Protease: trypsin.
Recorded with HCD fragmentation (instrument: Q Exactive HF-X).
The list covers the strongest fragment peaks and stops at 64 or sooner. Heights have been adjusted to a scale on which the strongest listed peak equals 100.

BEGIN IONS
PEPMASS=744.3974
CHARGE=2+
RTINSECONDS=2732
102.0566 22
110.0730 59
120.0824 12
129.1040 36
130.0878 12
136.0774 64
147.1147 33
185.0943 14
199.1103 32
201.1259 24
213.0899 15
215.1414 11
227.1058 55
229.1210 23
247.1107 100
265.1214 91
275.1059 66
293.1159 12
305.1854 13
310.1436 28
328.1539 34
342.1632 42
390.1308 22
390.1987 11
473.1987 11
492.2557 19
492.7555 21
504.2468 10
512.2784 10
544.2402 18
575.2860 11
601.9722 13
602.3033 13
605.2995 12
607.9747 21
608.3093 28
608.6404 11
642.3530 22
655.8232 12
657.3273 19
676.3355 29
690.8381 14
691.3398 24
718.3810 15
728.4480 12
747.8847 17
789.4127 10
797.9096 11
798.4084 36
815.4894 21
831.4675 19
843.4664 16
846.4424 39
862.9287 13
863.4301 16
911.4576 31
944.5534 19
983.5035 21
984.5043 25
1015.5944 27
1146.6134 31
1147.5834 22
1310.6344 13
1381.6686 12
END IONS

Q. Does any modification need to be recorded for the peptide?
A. No reportable modification.

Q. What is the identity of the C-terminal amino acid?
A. Lysine, symbol K.

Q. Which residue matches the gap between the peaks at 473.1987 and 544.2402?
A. The gap equals 71.0415 and corresponds to alanine (A), which has a residue mass of 71.0371.

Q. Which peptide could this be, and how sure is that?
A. FGHMALIINGETGK (confident, 99%)

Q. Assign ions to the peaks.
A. 102.06 [imm. E], 110.07 [imm. H], 120.08 [imm. F], 129.10 [y1-H2O], 130.09 [y1-NH3], 147.11 [y1], 305.19 [y3], 342.16 [b3], 473.20 [b4], 544.24 [b5], 605.30 [y6], 642.35 [y12²⁺], 657.33 [b6], 718.38 [y7], 831.47 [y8], 944.55 [y9], 1015.59 [y10]
Probably co-isolated: EYDPETLAYYHGITANNEK (3+, m/z 743.35): 293.12 [b2], 504.25 [y4], 575.29 [y5], 676.34 [y6], 846.44 [y8], 983.50 [y9]